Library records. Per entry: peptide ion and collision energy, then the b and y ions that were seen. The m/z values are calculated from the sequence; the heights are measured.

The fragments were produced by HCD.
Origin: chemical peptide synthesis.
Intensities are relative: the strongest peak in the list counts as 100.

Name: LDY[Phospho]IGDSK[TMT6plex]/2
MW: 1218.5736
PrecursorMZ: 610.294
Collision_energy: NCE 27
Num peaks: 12
229.118 10 b2
376.276 18 y1
463.308 24 y2
472.148 73 b3
496.239 5 y6^2
553.752 7 y7^2
585.232 24 b4
635.356 100 y4
642.253 3 b5
748.440 23 y5
757.280 4 b6
991.470 5 y6

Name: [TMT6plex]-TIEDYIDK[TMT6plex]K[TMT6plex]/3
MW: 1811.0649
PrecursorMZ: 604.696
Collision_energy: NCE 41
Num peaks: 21
331.218 49 b1
367.270 60 y2^2
376.276 100 y1
424.784 5 y3^2
444.302 21 b2
481.326 5 y4^2
562.858 31 y5^2
573.345 21 b3
620.371 7 y6^2
684.892 8 y7^2
688.371 86 b4
733.534 15 y2
741.434 10 y8^2
848.561 11 y3
851.435 27 b5
961.645 4 y4
964.519 12 b6
1079.546 33 b7
1124.708 2 y5
1239.735 3 y6
1368.777 3 y7

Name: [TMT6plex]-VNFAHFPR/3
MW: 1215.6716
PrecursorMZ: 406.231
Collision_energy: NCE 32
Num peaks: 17
175.119 31 y1
272.172 41 y2
278.653 41 y4^2
314.172 5 y5^2
329.239 17 b1
399.727 8 b5^2
419.240 66 y3
443.282 100 b2
444.727 2 y7^2
473.261 1 b6^2
556.299 76 y4
590.350 75 b3
627.336 14 y5
661.387 52 b4
774.405 2 y6
798.446 2 b5
888.448 3 y7

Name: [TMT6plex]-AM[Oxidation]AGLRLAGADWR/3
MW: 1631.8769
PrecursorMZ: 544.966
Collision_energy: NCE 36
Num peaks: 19
175.119 21 y1
301.207 4 b1
361.198 100 y2
423.247 3 b6^2
448.243 2 b2
476.225 2 y3
515.307 9 b8^2
519.280 2 b3
547.262 1 y4
557.809 2 y10^2
576.301 6 b4
579.337 2 b10^2
593.328 13 y11^2
604.284 13 y5
636.850 26 b11^2
675.321 16 y6
689.385 2 b5
729.890 1 b12^2
788.405 13 y7

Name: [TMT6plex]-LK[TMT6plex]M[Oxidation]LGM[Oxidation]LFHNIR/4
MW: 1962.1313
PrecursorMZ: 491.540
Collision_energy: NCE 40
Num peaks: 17
175.119 29 y1
270.156 45 y4^2
288.203 15 y2
335.176 1 y8^3
343.254 6 b1
343.690 12 y5^2
350.760 41 b2^2
400.232 3 y6^2
402.246 61 y3
424.277 33 b3^2
480.819 6 b4^2
509.330 42 b5^2
539.305 100 y4
582.848 11 b6^2
639.390 3 b7^2
686.373 47 y5
799.457 14 y6

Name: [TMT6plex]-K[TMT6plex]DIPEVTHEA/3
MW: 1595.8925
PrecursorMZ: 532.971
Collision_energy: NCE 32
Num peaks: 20
219.098 3 y2
294.218 2 b1^2
351.731 56 b2^2
356.156 19 y3
391.688 1 y7^2
408.273 25 b3^2
456.800 2 b4^2
457.204 5 y4
521.321 63 b5^2
556.273 2 y5
570.855 57 b6^2
621.379 100 b7^2
689.908 5 b8^2
702.455 4 b2
782.368 3 y7
815.539 3 b3
895.452 2 y8
1041.635 2 b5
1140.703 1 b6
1241.751 2 b7

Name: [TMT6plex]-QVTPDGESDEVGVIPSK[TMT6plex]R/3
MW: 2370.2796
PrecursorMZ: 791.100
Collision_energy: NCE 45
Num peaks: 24
175.119 33 y1
266.692 3 y2^2
358.229 100 b1
358.734 8 y4^2
415.276 4 y5^2
457.297 49 b2
493.321 3 y7^2
532.377 6 y2
542.856 2 y8^2
558.345 69 b3
607.377 3 y9^2
619.409 2 y3
716.462 34 y4
770.425 22 b5
827.446 15 b6
829.546 14 y5
928.614 5 y6
956.489 8 b7
985.636 18 y7
1158.548 7 b9
1213.747 5 y9
1287.590 4 b10
1328.774 2 y10
1415.806 2 y11

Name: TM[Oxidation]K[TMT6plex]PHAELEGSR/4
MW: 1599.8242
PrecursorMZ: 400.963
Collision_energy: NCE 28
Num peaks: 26
160.090 3 y3^2
175.119 17 y1
249.090 6 b2
262.151 10 y2
280.825 3 b5^3
281.153 3 y5^2
303.678 8 b3^2
304.504 3 b6^3
319.172 92 y3
347.518 14 b7^3
385.213 2 b8^3
420.734 11 b5^2
448.215 40 y4
449.723 16 y8^2
451.588 15 y10^3
456.252 19 b6^2
498.249 13 y9^2
500.599 12 y11^3
520.773 100 b7^2
561.299 9 y5
577.315 44 b8^2
606.348 6 b3
641.837 2 b9^2
690.342 5 y6
761.379 10 y7
898.438 2 y8

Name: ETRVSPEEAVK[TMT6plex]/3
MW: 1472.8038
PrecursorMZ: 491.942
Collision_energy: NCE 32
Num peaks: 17
238.176 6 y2^2
287.153 1 b5^2
335.680 4 b6^2
376.276 100 y1
387.199 1 b3
400.201 5 b7^2
464.722 10 b8^2
475.344 56 y2
500.241 4 b9^2
546.381 34 y3
573.299 17 b5
670.352 2 b6
675.424 13 y4
799.394 30 b7
804.466 2 y5
928.437 25 b8
999.474 19 b9

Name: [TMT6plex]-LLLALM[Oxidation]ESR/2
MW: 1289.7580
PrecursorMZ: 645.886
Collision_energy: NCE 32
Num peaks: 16
175.119 25 y1
262.151 100 y2
343.254 54 b1
391.194 5 y3
456.338 39 b2
538.229 2 y4
569.422 34 b3
640.460 46 b4
651.313 5 y5
722.350 12 y6
753.544 40 b5
835.434 13 y7
900.579 11 b6
948.518 21 y8
1029.622 22 b7
1116.654 6 b8

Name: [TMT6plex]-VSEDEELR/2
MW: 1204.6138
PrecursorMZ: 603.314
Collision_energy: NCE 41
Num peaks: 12
175.119 100 y1
288.203 50 y2
329.239 30 b1
416.271 12 b2
417.246 19 y3
545.313 18 b3
546.288 60 y4
660.340 73 b4
661.315 25 y5
789.383 51 b5
877.390 30 y7
918.425 48 b6

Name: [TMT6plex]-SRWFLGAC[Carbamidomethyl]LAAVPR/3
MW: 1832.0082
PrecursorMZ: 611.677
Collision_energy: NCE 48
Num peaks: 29
175.119 81 y1
237.155 49 b2^2
272.172 95 y2
317.202 17 b1
330.195 11 b3^2
371.240 16 y3
403.729 13 b4^2
442.277 35 y4
460.271 8 b5^2
473.303 22 b2
488.782 32 b6^2
513.314 65 y5
524.300 41 b7^2
604.316 100 b8^2
626.398 25 y6
659.383 3 b3
660.858 22 b9^2
696.376 8 b10^2
786.429 11 y7
806.451 6 b4
857.466 5 y8
914.488 22 y9
919.535 3 b5
976.557 6 b6
1027.572 8 y10
1047.594 8 b7
1174.640 5 y11
1207.624 5 b8
1360.719 2 y12

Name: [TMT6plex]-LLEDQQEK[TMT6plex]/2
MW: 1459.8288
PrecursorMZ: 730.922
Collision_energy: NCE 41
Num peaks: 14
343.254 100 b1
376.276 77 y1
456.338 32 b2
505.318 21 y2
585.381 30 b3
633.377 12 y3
700.408 73 b4
761.435 29 y4
828.466 19 b5
876.462 22 y5
956.525 20 b6
1005.505 15 y6
1085.568 9 b7
1118.589 18 y7